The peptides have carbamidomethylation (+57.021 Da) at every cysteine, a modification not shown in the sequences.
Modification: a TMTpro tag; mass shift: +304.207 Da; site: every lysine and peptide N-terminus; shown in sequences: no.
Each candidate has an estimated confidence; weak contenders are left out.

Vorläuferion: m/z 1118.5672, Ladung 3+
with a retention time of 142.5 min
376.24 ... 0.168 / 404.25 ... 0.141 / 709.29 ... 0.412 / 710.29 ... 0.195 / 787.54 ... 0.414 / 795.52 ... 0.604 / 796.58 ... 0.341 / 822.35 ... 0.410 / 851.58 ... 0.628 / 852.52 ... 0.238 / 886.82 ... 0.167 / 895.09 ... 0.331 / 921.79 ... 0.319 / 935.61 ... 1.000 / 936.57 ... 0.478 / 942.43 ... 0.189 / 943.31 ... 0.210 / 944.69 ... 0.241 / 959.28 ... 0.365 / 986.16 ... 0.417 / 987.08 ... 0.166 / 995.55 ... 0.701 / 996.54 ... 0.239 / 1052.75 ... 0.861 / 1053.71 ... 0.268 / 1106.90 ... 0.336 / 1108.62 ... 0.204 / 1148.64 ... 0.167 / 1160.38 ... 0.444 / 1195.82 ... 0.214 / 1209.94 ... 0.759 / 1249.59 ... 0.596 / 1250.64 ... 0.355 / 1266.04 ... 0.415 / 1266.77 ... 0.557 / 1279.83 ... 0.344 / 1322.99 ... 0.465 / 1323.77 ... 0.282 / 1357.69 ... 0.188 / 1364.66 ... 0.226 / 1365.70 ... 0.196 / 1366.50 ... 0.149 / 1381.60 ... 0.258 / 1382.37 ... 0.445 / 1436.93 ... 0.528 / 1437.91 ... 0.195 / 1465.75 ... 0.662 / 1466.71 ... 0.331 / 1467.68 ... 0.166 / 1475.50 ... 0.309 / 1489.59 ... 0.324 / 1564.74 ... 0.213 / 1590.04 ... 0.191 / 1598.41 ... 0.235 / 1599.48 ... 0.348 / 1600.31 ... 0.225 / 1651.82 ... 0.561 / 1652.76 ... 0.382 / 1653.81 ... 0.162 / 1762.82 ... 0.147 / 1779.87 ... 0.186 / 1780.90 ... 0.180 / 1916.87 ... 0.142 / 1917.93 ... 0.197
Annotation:
y8: 935.61
b16(2+): 1052.75
b19(2+): 1209.94
b6: 995.55
y13: 1465.75
b12(2+): 851.58
b4: 795.52
y11: 1249.59
y15: 1651.82
b10: 1436.93
y8 isotope: 936.57
b21(2+): 1322.99
b18(2+): 1160.38
b15-H2O(2+): 986.16
b20(2+): 1266.04
b11(2+): 787.54
y6: 709.29
y7: 822.35
y15 isotope: 1652.76
y17(2+): 959.28
y11 isotope: 1250.64
y23(2+): 1279.83
b4 isotope: 796.58
b13(2+): 895.09
y13 isotope: 1466.71
b24(2+): 1489.59
y26(2+): 1475.50
b14(2+): 944.69
b6 isotope: 996.54
y12: 1364.66
b8: 1195.82
y14: 1564.74
b7: 1108.62
y17 isotope: 1917.93
y12 isotope: 1365.70
b10 isotope: 1437.91
y6 isotope: 710.29
b26(2+): 1590.04
b22-NH3(2+) or b22-H2O(2+): 1357.69
y16: 1779.87
y16 isotope: 1780.90
y3: 376.24
y10: 1148.64
y16-NH3: 1762.82
y17: 1916.87
b1: 404.25
Best hit: VLYDAEISQIHQSVTDTNVILSMDNSR with an M+1 precursor (confidence 80%) or VLYDAEISQIHQ(deam)SVTDTNVILSMDNSR (confidence 5%)
Taxon: Homo sapiens

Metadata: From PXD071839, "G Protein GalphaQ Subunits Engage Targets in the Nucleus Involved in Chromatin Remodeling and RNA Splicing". The specimen is from Homo sapiens. Proximity labeling screen to identify signaling partners of the G protein alpha subunit Galphaq in HEK293A cells using TurboID fused to wild-type or constitutively active (Q209L) Galphaq, with a plasma membrane-targeted TurboID-CaaX as a non-specific control, each in triplicate. Biotinylated proteins were captured by streptavidin and quantified by TMT10plex multiplexed LC-MS/MS. Sample conditions: strain: HEK293A; material: cells; extract: streptavidin pulldown of biotinylated proteins; multiplexed conditions: Galphaq(Q209L)-TurboID, Galphaq(wild type)-TurboID, TurboID-CaaX control. The proteins were cleaved with trypsin. Precursors were fragmented using CID; instrument: Orbitrap Fusion. Low-resolution MS/MS; allow 0.5 m/z on fragment masses.